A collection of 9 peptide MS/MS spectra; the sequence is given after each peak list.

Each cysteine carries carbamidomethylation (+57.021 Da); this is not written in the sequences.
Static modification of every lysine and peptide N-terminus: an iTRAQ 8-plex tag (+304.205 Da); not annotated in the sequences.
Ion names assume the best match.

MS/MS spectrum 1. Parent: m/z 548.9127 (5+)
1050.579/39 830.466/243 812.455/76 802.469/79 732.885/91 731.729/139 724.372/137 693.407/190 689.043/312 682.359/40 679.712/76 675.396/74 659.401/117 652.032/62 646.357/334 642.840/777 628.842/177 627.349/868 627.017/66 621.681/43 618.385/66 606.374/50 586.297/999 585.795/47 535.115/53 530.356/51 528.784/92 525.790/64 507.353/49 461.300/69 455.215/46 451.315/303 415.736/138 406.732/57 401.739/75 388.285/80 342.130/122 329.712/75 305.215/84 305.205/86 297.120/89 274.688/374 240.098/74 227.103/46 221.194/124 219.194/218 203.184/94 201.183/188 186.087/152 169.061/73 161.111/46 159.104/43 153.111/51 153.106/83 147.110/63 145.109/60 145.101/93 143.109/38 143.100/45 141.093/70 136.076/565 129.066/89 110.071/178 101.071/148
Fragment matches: y1 (451.315), y2 2+ (274.688), b3 (606.374), b4 (693.407), b5 (830.466), b5 2+ (415.736), b7 2+ (528.784), b8 2+ (586.297), b9 2+ (642.840), b10 2+ (724.372), b11 3+ (627.349), b12 3+ (646.357), b13 3+ (689.043), b14 3+ (731.729), y2-H2O (530.356), y3-NH3 (659.401), b4-H2O (675.396), b5-H2O (812.455), b5-H2O 2+ (406.732), a5 (802.469), int. GQ (186.087), int. PE (227.103), int. PED (342.130), int. PEDI (455.215), int. KGQ (618.385), int. PEDIYK (1050.579), imm. Q (101.071), imm. H (110.071), imm. Y (136.076), tag ion (305.215)
Suggested sequence: STLSHPEDIYKGQQPK
Estimated confidence: high
Could also be: none

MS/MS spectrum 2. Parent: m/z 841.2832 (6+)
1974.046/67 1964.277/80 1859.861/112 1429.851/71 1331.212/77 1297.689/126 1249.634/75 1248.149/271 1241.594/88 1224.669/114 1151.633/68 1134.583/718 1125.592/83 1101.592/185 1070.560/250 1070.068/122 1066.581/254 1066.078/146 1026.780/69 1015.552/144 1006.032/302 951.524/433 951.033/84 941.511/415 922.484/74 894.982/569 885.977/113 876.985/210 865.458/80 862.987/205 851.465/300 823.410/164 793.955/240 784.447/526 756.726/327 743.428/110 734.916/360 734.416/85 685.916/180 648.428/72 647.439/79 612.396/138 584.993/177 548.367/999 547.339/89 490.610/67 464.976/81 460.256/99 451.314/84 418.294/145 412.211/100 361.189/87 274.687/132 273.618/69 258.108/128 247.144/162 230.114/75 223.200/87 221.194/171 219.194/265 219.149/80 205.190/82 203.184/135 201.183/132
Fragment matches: y1 (451.314), y2 (548.367), y2 2+ (274.687), y3 (647.439), y6 2+ (612.396), y7 2+ (685.916), y8 2+ (743.428), y9 2+ (793.955), y10 2+ (851.465), y11 2+ (894.982), y12 2+ (951.524), y13 2+ (1015.552), y14 2+ (1066.078), y15 2+ (1101.592), y17 2+ (1224.669), y20 2+ (1331.212), b1 (418.294), b2 (547.339), b4 (823.410), b5 (922.484), b7 2+ (734.916), b8 2+ (784.447), b10 2+ (876.985), b11 2+ (941.511), b12 2+ (1006.032), b13 2+ (1070.068), b14 2+ (1134.583), b17 2+ (1248.149), b18 2+ (1297.689), y8-H2O 2+ (734.416), y11-CH4SO 2+ (862.987), y11-H2O 2+ (885.977), b14-H2O 2+ (1125.592), int. VF-CO (219.149), int. TQ (230.114), int. VF (247.144), int. EQ (258.108), int. GGVF (361.189), y14 2+ M+1 (1066.581), b13 2+ M+1 (1070.560)
Suggested sequence: IEM[Oxidation]EVNKVNAEEQEIGGVFVATQLSDTDM[Oxidation]GSKVPK isolated at M+1
Estimated confidence: high
Could also be: none

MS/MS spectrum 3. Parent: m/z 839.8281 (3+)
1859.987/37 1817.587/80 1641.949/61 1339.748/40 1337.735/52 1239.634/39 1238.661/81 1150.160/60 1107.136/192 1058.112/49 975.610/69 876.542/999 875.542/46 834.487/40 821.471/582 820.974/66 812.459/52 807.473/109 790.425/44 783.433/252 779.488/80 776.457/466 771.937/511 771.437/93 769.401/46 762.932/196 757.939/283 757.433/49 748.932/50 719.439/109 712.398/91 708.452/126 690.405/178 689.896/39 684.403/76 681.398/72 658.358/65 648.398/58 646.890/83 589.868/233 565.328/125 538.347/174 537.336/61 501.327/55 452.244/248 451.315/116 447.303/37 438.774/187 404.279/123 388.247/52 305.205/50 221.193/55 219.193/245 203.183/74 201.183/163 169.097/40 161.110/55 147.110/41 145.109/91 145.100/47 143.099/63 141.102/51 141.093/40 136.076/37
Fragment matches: y1 (451.315), y2 (538.347), y4 (708.452), y5 (779.488), y6 (876.542), y6 2+ (438.774), y7 (975.610), y10 (1339.748), b1 (404.279), b3 2+ (447.303), b6 2+ (589.868), b7 2+ (646.890), b8 2+ (690.405), b9 2+ (771.937), b10 2+ (821.471), b8-H2O 2+ (681.398), b9-H2O 2+ (762.932), b10-H2O 2+ (812.459), int. PA-CO (141.102), int. PA (169.097), imm. Y (136.076)
Suggested sequence: VGKLGDNSYVPAGLSK
Estimated confidence: high
Could also be: none

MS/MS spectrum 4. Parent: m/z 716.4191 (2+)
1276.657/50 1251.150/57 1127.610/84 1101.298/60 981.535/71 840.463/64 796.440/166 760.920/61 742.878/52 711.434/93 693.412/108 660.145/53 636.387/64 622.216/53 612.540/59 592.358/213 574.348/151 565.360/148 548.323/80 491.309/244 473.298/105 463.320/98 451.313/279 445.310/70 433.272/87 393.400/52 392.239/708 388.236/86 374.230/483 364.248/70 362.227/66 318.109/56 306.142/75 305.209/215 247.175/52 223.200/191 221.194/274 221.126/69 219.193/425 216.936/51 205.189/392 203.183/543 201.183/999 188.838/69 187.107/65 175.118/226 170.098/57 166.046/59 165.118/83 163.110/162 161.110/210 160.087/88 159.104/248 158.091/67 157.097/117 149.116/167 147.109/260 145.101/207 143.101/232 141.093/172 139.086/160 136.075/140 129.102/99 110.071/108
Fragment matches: y1 (451.313), y2 (565.360), y3 (636.387), y4 (693.412), y5 (840.463), b1 (392.239), b2 (491.309), b3 (592.358), b5 (796.440), b7 (981.535), y2-NH3 (548.323), b2-H2O (473.298), b3-H2O (574.348), a1 (364.248), a2 (463.320), int. TFG (306.142), tag ion (305.209)
Suggested sequence: SVTFGANK
Estimated confidence: high
Could also be: none

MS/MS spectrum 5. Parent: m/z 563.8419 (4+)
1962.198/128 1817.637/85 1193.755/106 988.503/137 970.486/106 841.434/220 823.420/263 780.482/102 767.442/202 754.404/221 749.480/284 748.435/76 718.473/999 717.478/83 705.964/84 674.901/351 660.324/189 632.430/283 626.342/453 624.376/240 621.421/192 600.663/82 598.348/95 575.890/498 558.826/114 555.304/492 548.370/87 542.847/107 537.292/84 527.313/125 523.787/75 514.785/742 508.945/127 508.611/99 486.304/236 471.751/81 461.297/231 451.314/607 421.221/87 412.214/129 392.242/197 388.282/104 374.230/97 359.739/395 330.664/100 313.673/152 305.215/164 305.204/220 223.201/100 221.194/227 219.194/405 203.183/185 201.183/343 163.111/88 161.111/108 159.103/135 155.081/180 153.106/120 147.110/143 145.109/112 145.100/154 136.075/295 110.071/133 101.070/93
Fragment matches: y1 (451.314), y3 (621.421), y4 (718.473), y4 2+ (359.739), y5 2+ (575.890), y6 2+ (632.430), y7 2+ (705.964), y8 2+ (749.480), b1 (392.242), b2 (555.304), b3 (626.342), b4 (754.404), b5 (841.434), b6 (988.503), b8 2+ (767.442), b2-H2O (537.292), b5-H2O (823.420), b6-H2O (970.486), a2 (527.313), a3 (598.348), int. PG (155.081), int. SFIK (780.482), imm. Q (101.070), imm. Y (136.075), tag ion (305.215)
Suggested sequence: SYAQSFIKPGIK isolated at M+1
Estimated confidence: high
Could also be: none

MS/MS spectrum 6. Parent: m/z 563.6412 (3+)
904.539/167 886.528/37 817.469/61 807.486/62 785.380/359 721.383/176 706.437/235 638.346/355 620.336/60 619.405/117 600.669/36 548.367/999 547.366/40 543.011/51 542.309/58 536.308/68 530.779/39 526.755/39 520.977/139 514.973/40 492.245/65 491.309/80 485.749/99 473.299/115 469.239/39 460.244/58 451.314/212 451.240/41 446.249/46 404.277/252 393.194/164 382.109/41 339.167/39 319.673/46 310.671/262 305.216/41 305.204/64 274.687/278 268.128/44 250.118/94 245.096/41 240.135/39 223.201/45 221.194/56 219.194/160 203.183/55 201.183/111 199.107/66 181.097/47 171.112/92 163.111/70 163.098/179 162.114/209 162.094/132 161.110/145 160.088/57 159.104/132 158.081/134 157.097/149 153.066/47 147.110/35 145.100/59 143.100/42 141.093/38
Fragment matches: y1 (451.314), y2 (548.367), y2 2+ (274.687), y3 (619.405), y4 (706.437), y5 (807.486), y6 (904.539), b1 (404.277), b2 (491.309), b3 (638.346), b4 (785.380), y6-H2O (886.528), b2-H2O (473.299), b3-H2O (620.336), b4-CH4SO (721.383), prec-CH4SO 3+ (542.309), int. PT-CO (171.112), int. PT-H2O (181.097), int. PT (199.107), int. M[Oxidation]P (245.096), int. SM[Oxidation]M[Oxidation] (382.109), tag ion (305.216)
Suggested sequence: VSM[Oxidation]M[Oxidation]PTSAPK
Estimated confidence: high
Could also be: none

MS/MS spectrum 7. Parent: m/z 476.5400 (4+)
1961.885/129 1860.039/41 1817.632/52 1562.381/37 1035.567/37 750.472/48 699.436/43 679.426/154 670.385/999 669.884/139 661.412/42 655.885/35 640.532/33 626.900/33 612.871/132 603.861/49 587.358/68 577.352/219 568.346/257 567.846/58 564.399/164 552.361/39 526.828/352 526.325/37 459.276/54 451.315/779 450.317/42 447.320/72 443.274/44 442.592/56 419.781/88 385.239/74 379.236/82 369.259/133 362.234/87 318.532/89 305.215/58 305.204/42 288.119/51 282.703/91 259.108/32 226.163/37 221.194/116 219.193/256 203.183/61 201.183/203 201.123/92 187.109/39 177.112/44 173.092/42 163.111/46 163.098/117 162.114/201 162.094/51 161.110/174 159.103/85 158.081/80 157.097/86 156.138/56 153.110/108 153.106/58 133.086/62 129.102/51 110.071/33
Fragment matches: y1 (451.315), y1 2+ (226.163), y2 (564.399), y2 2+ (282.703), y3 (679.426), b1 2+ (369.259), b2 2+ (419.781), b4 2+ (526.828), b5 2+ (577.352), b6 2+ (612.871), b7 2+ (670.385), y3-H2O (661.412), b5-H2O 2+ (568.346), b6-H2O 2+ (603.861), int. TA (173.092), int. VT (201.123), int. TAD (288.119), tag ion (305.215)
Suggested sequence: KTDVTADLK
Estimated confidence: high
Could also be: none

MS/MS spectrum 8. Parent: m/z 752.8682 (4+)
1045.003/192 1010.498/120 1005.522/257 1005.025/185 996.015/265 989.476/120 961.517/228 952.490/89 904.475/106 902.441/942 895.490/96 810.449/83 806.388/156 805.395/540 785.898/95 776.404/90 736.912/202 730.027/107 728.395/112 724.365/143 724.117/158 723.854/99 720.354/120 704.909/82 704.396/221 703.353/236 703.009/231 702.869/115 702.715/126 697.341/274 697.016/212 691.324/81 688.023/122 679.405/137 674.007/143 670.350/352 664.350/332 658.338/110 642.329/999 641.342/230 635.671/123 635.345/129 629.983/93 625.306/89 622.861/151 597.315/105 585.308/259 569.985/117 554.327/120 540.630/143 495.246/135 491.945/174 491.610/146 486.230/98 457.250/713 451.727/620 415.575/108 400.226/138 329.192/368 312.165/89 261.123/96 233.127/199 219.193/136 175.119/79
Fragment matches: y1 (175.119), y3 (329.192), y4 (400.226), y5 (457.250), y6 (585.308), y7 (642.329), y8 (805.395), y9 (902.441), y9 2+ (451.727), y10 (989.476), y10 2+ (495.246), b1 (486.230), b7 2+ (728.395), b8 2+ (785.898), b12 2+ (1010.498), b12 3+ (674.007), b13 3+ (703.009), y3-NH3 (312.165), y7-NH3 (625.306), b5-H3PO4 2+ (554.327), b6-H3PO4 2+ (622.861), b7-H3PO4 2+ (679.405), b8-H3PO4 2+ (736.912), b9-H3PO4 2+ (810.449), b11-H3PO4 2+ (904.475), b12-H3PO4 2+ (961.517), b13-H3PO4 2+ (1005.025), b13-H2O 2+ (1045.003), int. PY-CO (233.127), int. PY (261.123), b13 3+ M+1 (703.353), y8 M+1 (806.388), b13-H3PO4 2+ M+1 (1005.522)
Suggested sequence: T[Phospho]ASEKHIDFSTNSPYGQGAPGR
Estimated confidence: fairly high
Could also be: TAS[Phospho]EKHIDFSTNSPYGQGAPGR (very low)
Localization is not certain.

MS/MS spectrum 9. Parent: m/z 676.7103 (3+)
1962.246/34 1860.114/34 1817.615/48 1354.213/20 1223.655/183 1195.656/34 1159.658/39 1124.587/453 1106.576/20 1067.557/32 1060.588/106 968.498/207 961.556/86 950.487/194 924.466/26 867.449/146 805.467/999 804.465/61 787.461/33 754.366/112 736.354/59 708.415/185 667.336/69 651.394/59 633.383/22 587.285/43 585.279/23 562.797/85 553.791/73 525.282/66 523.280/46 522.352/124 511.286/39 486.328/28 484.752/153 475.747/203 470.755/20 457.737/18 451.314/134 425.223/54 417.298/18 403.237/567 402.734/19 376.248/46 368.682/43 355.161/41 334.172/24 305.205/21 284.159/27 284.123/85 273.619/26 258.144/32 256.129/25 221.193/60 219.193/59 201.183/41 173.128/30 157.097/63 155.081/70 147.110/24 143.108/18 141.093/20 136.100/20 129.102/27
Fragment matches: y1 (451.314), y2 (522.352), y3 (651.394), y4 (708.415), y5 (805.467), y5 2+ (403.237), y7 (961.556), b1 (376.248), b2 (523.280), b4 (667.336), b5 (754.366), b6 (867.449), b7 (968.498), b8 (1067.557), b9 (1124.587), b10 (1223.655), y3-H2O (633.383), y5-H2O (787.461), b5-H2O (736.354), b7-H2O (950.487), b9-CH4SO (1060.588), b9-H2O (1106.576), b10-CH4SO (1159.658), a10 (1195.656), int. VG-CO (129.102), int. PG (155.081), int. VG (157.097), int. TVG (258.144), int. PGE (284.123), int. PGEA (355.161)
Suggested sequence: AM[Oxidation]GSSLTVGVPGEAK
Estimated confidence: high
Could also be: none

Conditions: The sample comes from Phaeodactylum tricornutum. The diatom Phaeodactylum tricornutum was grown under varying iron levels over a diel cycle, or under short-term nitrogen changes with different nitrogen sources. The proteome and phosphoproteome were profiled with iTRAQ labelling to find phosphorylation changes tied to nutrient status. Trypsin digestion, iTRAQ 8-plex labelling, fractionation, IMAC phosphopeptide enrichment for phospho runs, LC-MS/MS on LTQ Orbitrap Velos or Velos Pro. These spectra were measured on LTQ Orbitrap Velos.